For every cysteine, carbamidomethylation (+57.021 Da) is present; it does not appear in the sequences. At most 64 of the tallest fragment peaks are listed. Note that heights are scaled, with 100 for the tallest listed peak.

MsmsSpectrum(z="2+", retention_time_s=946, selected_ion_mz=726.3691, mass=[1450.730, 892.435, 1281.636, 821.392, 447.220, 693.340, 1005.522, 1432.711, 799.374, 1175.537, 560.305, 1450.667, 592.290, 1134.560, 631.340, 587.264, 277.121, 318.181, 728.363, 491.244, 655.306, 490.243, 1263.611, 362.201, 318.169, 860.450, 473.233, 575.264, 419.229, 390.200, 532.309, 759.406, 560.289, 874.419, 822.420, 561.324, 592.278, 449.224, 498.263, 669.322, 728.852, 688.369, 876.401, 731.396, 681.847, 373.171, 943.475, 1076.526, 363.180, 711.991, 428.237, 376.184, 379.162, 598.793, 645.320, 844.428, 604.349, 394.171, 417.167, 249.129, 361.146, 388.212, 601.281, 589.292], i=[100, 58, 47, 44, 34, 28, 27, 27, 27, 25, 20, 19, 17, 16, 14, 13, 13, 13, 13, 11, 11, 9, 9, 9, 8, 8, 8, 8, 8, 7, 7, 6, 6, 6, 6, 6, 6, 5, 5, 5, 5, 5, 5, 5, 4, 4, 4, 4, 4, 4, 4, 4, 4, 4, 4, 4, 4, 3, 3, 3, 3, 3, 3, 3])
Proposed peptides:
1. AVFELAQTTETNK	firm
Mods: none | Elemental formula: C63H102N16O23 | Explained intensity: 52% | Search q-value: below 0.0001 | From protein: DUF4340 domain-containing protein (Amuc_0006, B2UL64) | Protein's organism: Akkermansia muciniphila | Precursor neutral mass: 1450.724 Da | Stretches of unproven order: A1-V2, T11-K13
Fragment assignments: 318.181 b3 | 362.201 y3 | 376.184 VFE internal | 390.200 FEL internal | 419.229 a4 | 447.220 b4 | 473.233 y4-H2O | 491.244 y4 | 532.309 a5 | 560.305 b5 | 575.264 y5-NH3 | 592.290 y5 | 631.340 b6 | 681.847 y12-H2O++ | 693.340 y6 | 759.406 b7 | 821.392 y7 | 860.450 b8 | 874.419 y8-H2O | 892.435 y8 | 943.475 b9-H2O | 1005.522 y9 | 1134.560 y10 | 1263.611 y11-H2O | 1281.636 y11
Probable co-eluting peptide: NTYIYPPDPSMR (2+), giving 379.162 b3 | 490.243 y4 | 655.306 b5 | 799.374 y7

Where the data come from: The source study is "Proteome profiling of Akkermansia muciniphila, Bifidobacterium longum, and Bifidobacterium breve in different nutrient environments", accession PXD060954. Species of origin: Akkermansia muciniphila ATCC BAA-835. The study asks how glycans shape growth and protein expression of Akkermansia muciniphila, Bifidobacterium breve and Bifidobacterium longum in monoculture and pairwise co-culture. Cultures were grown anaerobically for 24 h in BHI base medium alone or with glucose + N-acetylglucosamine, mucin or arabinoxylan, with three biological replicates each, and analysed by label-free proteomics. Sample details: strain: ATCC BAA-835; treatment: monoculture; medium: BHI base medium; material: cell pellet; time: 24 h. Digestion enzyme: trypsin. Instrument: timsTOF Pro.